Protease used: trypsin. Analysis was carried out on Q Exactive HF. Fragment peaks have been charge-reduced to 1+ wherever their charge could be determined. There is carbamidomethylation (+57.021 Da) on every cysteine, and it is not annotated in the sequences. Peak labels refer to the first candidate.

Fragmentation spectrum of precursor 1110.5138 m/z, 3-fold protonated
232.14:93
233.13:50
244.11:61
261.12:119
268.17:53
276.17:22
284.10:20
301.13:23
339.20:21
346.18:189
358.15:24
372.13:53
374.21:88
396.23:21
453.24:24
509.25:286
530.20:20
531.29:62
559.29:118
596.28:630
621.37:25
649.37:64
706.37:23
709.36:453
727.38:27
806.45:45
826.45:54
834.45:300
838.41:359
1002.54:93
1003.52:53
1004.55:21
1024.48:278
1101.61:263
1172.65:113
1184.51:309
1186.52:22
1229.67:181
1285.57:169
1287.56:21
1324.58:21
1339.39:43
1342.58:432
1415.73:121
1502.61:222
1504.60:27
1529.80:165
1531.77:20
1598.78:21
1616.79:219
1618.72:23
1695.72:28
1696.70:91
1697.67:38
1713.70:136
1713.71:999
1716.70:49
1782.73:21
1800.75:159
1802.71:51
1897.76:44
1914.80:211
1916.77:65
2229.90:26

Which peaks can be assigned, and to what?
| m/z | ion |
|---|---|
| 232.14 | y2 |
| 346.18 | y3 |
| 509.25 | y4 |
| 596.28 | y5 |
| 709.36 | y6 |
| 838.41 | y7 |
| 1024.48 | y8 |
| 1184.51 | y9 |
| 1285.57 | y10 |
| 1342.58 | y11 |
| 1502.61 | y12 |
| 1713.71 | y14 |
| 1800.75 | y15 |
| 1914.80 | y16 |
| 276.17 | b2 |
| 649.37 | b5 |
| 834.45 | b8 |
| 1002.54 | b10 |
| 1101.61 | b11 |
| 1172.65 | b12 |
| 1229.67 | b13 |
| 1415.73 | b14 |
| 1529.80 | b15 |
| 1616.79 | b16 |
| 1324.58 | y11-H2O |
| 1695.72 | y14-H2O |
| 1696.70 | y14-NH3 |
| 1782.73 | y15-H2O |
| 1897.76 | y16-NH3 |
| 621.37 | a5 |
| 806.45 | a8 |
| 233.13 | int PY-CO |
| 244.11 | int GW |
| 261.12 | int PY |
| 268.17 | int PAV |
| 301.13 | int WN |
| 339.20 | int APAV |
| 358.15 | int GWN |
| 372.13 | int PNC |
| 374.21 | int PYI |
| 396.23 | int PAVAG |
| 530.20 | int PNCGT |
| 559.29 | int PYIGGA |

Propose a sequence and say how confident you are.
KFPYIGGAPAVAGWNSPNCGTCWELSYNGR [very strong, 99%]

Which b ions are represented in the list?
b2, b5, b8, b10, b11, b12, b13, b14, b15 and b16.

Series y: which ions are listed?
y2, y3, y4, y5, y6, y7, y8, y9, y10, y11, y12, y14, y15 and y16.